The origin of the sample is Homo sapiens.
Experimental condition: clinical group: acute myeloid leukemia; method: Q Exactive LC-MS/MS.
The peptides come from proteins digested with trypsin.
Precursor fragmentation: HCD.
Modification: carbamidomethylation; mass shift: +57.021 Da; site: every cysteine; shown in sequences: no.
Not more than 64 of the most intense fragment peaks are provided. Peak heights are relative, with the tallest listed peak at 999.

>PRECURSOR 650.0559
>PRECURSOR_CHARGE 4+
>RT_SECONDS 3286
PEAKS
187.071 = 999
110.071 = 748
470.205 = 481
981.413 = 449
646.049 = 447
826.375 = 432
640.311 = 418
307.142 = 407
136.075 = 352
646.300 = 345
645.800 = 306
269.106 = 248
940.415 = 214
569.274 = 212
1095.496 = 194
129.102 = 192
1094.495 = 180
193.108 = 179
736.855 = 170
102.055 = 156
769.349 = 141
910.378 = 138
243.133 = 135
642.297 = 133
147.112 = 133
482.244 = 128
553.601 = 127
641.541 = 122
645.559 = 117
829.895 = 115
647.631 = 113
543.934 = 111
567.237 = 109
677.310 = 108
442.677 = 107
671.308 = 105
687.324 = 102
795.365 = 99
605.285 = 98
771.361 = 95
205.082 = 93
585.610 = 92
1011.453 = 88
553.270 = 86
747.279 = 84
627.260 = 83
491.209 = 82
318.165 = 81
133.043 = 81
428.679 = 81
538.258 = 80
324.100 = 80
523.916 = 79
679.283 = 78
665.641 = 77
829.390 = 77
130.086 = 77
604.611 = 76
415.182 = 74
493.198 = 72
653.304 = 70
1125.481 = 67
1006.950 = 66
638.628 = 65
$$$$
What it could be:
  HMNGYGSHTFKLVNANGEAVYCK - 99%
Elemental formula: C113H169N33O34S2
Precursor mass error: -0.2 ppm
Backbone bonds with an ion: 15 of 22
From protein: Catalase (CAT, P04040)
Species: Homo sapiens
Observed mass: 2596.194 Da
Annotation:
147.112,y1
307.142,y2
470.205,y3
569.274,y4
640.311,y5
769.349,y6
826.375,y7
940.415,y8
1011.453,y9
269.106,b2
747.279,b7
442.677,b8++
493.198,b9++
687.324,b12++
736.855,b13++
829.390,b15++
553.270,b15+++
653.304,b18+++
129.102,y1-H2O
130.086,y1-NH3
645.559,precursor-H2O++++
645.800,precursor-NH3++++
187.071,internal GE
324.100,internal YC
102.055,immonium E
110.071,immonium H
133.043,immonium C(cam)
136.075,immonium Y
553.601,b15+++ iso1
646.049,precursor-NH3++++ iso1
646.300,precursor-NH3++++ iso2
829.895,b15++ iso1